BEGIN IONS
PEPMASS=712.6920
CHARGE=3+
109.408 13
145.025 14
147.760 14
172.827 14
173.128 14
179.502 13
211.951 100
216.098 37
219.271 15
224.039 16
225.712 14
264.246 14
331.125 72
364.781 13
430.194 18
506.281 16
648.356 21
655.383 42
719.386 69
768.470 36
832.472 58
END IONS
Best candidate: TNDVAGDGTTTATVLAQAM[Oxidation]IR[Methyl] [0.35]
Neutral mass: 2135.054 Da
Peak identities: b2 (216.098), b3 (331.125), b4 (430.194), y5 (648.356), y6 (719.386), y7-CH4SO (768.470), y7 (832.472)

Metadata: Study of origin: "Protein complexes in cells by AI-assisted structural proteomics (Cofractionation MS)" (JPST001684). The sample originates from Bacillus subtilis subsp. subtilis str. 168. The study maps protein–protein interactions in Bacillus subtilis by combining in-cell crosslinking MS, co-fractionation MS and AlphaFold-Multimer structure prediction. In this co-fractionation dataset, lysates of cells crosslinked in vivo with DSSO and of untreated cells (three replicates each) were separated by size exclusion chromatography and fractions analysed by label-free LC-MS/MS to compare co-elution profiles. Conditions of this sample: strain: 168. Digestion was done with trypsin. The instrument in this experiment was Q Exactive.